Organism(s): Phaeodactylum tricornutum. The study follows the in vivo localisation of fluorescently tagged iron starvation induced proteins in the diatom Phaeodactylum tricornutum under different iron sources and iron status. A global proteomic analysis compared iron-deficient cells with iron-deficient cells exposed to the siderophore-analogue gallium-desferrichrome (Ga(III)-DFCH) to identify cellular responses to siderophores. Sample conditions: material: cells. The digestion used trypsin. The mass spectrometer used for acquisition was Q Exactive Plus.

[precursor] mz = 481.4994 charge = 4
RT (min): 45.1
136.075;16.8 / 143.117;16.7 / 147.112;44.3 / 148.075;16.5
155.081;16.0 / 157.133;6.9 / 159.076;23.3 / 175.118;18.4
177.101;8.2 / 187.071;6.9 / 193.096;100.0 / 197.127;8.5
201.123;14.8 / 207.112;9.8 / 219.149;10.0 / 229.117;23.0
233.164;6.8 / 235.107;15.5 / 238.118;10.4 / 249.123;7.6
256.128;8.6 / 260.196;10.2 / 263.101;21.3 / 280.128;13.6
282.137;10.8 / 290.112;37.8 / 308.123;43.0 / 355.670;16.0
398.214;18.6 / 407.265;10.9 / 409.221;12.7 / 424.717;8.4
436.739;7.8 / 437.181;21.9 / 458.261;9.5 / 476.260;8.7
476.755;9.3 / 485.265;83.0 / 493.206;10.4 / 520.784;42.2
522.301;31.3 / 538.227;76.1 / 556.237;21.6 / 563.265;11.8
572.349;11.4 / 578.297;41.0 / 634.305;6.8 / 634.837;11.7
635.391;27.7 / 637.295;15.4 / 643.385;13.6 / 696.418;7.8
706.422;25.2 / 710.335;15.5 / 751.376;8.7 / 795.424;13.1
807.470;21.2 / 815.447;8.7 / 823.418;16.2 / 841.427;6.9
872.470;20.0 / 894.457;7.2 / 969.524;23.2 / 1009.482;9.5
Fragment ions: {"a1": 193.10, "y8++": 485.27, "b4-H2O": 538.23, "y1": 147.11, "b2": 308.12, "y9++": 520.78, "y10++": 578.30, "b2-H2O": 290.11, "internal DA-CO": 159.08, "y8": 969.52, "internal ID": 229.12, "b3-H2O": 437.18, "b4": 556.24, "internal DF": 263.10, "y7": 872.47, "imm(Y)": 136.08, "internal PG": 155.08, "internal PGHRDF": 710.34, "internal SF": 235.11, "b5-H2O": 637.30, "internal TV": 201.12, "a2": 280.13, "internal PGHRD": 563.27, "y11++": 634.84, "y3": 407.27, "y2": 260.20, "internal SF-CO": 207.11, "y8-NH3++": 476.76, "y6": 815.45, "y8-H2O++": 476.26, "y7++": 436.74, "internal FT": 249.12, "internal DA": 187.07}
First choice: (+57.02)-YSFTVIDAPGHRDFIK, 75%